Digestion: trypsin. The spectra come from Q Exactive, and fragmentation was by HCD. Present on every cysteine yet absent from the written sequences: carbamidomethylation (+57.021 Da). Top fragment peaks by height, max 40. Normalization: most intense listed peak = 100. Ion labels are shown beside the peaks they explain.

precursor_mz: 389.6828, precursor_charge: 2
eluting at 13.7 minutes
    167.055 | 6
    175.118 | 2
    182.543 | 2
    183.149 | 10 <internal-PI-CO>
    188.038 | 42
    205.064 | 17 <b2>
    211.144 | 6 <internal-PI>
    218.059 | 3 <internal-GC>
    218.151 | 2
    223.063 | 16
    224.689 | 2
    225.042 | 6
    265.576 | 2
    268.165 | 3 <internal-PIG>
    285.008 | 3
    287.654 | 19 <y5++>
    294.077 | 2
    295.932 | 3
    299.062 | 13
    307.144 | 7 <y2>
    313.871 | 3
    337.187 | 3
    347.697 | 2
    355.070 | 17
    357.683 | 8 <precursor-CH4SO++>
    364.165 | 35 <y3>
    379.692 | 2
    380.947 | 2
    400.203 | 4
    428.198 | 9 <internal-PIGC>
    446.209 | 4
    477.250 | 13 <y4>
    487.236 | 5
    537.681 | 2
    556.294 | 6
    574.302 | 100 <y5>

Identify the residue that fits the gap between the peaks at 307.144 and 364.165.
Peak-to-peak difference 57.021; matches glycine (G), residue mass 57.021.

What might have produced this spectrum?
1. GM[+15.9949]PIGCK, probability 99%

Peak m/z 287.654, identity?
m/z 287.654 represents y5++, namely the last 5 residues (PIGCK), charge 2+.

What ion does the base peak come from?
The ion y5 accounts for m/z 574.302: the last 5 residues (PIGCK), charge 1+.